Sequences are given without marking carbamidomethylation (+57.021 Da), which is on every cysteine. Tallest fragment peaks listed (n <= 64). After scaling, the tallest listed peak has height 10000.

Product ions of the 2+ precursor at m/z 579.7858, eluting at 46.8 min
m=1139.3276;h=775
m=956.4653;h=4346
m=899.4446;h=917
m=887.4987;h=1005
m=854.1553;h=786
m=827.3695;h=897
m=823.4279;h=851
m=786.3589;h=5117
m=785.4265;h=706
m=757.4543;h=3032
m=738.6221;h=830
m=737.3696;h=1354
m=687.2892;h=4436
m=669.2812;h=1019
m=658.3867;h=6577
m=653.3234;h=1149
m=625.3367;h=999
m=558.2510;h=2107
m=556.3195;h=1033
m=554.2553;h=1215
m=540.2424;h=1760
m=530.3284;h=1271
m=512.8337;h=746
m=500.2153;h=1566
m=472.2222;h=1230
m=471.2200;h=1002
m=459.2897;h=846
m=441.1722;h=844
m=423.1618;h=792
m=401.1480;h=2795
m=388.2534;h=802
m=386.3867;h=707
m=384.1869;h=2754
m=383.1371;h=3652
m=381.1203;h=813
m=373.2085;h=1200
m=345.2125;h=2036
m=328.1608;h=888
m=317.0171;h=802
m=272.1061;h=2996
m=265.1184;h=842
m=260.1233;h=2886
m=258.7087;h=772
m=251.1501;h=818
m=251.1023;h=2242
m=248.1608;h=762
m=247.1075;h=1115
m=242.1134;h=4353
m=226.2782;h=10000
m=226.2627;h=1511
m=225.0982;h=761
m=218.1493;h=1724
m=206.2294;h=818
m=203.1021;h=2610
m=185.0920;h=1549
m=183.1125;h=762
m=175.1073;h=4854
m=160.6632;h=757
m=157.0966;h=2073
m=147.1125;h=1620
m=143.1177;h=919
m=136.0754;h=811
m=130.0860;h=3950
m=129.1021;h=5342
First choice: TTGLVESSHLD
Match confidence: 0.99
Calculated mass: 1157.5564 Da; Share of listed intensity explained: 36%; From protein: NAD(P)-binding domain-containing protein (CHLRE_02g083800v5, A0A2K3E0N9); Position in protein: 155-165; Taxon: Chlamydomonas reinhardtii; Observed mass: 1157.557 Da; Cleavage: one end was not made by the enzyme; Order not shown by the fragments: H9-D11
Labelled peaks:
m=1139.3276;h=775 none
m=956.4653;h=4346 y9
m=899.4446;h=917 y8
m=887.4987;h=1005 none
m=854.1553;h=786 none
m=827.3695;h=897 none
m=823.4279;h=851 none
m=786.3589;h=5117 y7
m=785.4265;h=706 none
m=757.4543;h=3032 none
m=738.6221;h=830 none
m=737.3696;h=1354 none
m=687.2892;h=4436 y6
m=669.2812;h=1019 y6-H2O
m=658.3867;h=6577 none
m=653.3234;h=1149 none
m=625.3367;h=999 none
m=558.2510;h=2107 y5
m=556.3195;h=1033 none
m=554.2553;h=1215 none
m=540.2424;h=1760 y5-H2O
m=530.3284;h=1271 none
m=512.8337;h=746 none
m=500.2153;h=1566 none
m=472.2222;h=1230 none
m=471.2200;h=1002 y4
m=459.2897;h=846 none
m=441.1722;h=844 internal ESSH
m=423.1618;h=792 none
m=401.1480;h=2795 none
m=388.2534;h=802 none
m=386.3867;h=707 none
m=384.1869;h=2754 y3
m=383.1371;h=3652 none
m=381.1203;h=813 none
m=373.2085;h=1200 b4
m=345.2125;h=2036 a4
m=328.1608;h=888 none
m=317.0171;h=802 none
m=272.1061;h=2996 none
m=265.1184;h=842 none
m=260.1233;h=2886 b3
m=258.7087;h=772 none
m=251.1501;h=818 none
m=251.1023;h=2242 none
m=248.1608;h=762 none
m=247.1075;h=1115 none
m=242.1134;h=4353 b3-H2O
m=226.2782;h=10000 none
m=226.2627;h=1511 none
m=225.0982;h=761 none
m=218.1493;h=1724 none
m=206.2294;h=818 none
m=203.1021;h=2610 b2
m=185.0920;h=1549 b2-H2O
m=183.1125;h=762 none
m=175.1073;h=4854 a2
m=160.6632;h=757 none
m=157.0966;h=2073 none
m=147.1125;h=1620 none
m=143.1177;h=919 none
m=136.0754;h=811 none
m=130.0860;h=3950 none
m=129.1021;h=5342 none

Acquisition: Species listed for the study: Synechocystis sp. PCC 6803 and Chlamydomonas reinhardtii. Digitonin lysis, anti-VIPP1 (Protein A Dynabeads) or anti-FLAG M2 immunoprecipitation, SDS-PAGE, in-gel reduction, alkylation and trypsin digestion; nano-LC C18 with Orbitrap Exploris 480 FAIMS DDA or Orbitrap Astral DIA. Experimental condition: extract: co-immunoprecipitation eluate, in-gel trypsin digest. Digestion of the proteins employed trypsin. MS/MS fragmentation: HCD.